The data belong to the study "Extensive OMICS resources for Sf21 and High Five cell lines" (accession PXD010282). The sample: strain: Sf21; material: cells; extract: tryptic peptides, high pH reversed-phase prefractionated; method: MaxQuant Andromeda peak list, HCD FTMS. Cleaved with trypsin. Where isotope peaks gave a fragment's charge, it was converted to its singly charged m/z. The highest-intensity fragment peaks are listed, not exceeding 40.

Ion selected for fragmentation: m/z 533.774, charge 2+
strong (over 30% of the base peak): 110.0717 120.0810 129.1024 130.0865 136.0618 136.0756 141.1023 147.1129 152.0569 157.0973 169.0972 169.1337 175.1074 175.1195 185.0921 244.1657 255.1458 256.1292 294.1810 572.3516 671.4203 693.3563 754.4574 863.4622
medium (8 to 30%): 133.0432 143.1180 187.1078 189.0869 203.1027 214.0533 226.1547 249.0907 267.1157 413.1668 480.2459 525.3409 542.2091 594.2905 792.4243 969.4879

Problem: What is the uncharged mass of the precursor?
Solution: Applying (m/z − 1.00728) × 2 yields 1065.533 Da.

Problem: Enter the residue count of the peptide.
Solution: 10 residues in total.

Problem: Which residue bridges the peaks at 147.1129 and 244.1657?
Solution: The spacing comes out at 97.0528. That corresponds to proline (P), residue mass 97.0528.

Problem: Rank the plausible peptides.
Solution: PAEDEPALPK, very high, 99%

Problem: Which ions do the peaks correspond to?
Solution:
- y1, 147.1129
- y2, 244.1657
- y5, 525.3409
- y9, 969.4879
- b2, 169.0972
- b4, 413.1668
- b5, 542.2091
- y1-H2O, 129.1024
- y1-NH3, 130.0865
- y2-H2O, 226.1547
- a2, 141.1023

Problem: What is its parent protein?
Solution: DENN domain-containing protein Crag isoform X1 (LOC118274167, A0A9R0DBY9, Spodoptera frugiperda), residues 1120 to 1129.